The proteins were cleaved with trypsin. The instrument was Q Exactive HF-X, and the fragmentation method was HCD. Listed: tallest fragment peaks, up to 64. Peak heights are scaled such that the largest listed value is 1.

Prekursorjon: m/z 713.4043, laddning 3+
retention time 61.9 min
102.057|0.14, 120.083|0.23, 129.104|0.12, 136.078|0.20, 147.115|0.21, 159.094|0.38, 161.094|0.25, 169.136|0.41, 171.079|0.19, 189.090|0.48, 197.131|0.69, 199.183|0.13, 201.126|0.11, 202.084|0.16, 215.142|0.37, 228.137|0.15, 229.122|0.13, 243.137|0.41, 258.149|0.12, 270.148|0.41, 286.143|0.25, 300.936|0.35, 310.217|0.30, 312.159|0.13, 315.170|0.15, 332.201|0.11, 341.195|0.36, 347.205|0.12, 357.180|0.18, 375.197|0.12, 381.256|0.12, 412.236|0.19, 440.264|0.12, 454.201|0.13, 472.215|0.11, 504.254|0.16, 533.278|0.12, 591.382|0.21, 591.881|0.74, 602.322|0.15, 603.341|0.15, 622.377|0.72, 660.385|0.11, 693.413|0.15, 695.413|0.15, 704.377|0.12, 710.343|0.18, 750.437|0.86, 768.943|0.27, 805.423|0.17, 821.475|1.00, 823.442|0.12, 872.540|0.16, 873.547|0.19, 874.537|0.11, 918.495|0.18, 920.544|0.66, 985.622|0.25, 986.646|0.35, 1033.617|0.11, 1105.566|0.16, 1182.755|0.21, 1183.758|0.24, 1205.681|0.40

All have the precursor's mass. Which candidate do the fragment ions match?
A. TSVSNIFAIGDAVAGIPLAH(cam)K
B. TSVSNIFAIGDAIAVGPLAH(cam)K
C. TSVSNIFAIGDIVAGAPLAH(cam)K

(C)
Matched b and y ions by option: 11 for A, 11 for B and 14 for C.

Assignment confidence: 90%
Peak identities: {"y8": 821.475, "y7": 750.437, "y5": 622.377, "y9": 920.544, "b2": 189.090, "b3-H2O": 270.148, "y12": 1205.681, "y2": 341.195, "y15++": 768.943, "a2": 161.094, "internal IGD": 286.143, "F immonium": 120.083, "y1": 147.115, "b2-H2O": 171.079, "y3": 412.236, "b4-H2O": 357.180, "internal SN": 202.084, "b11": 1105.566, "internal NI": 228.137, "y12++": 603.341, "y6": 693.413, "internal SNI": 315.170, "b6": 602.322, "internal DI": 229.122, "y1-H2O": 129.104, "b4": 375.197, "internal IFA": 332.201, "b5-NH3": 472.215, "internal DI-CO": 201.126}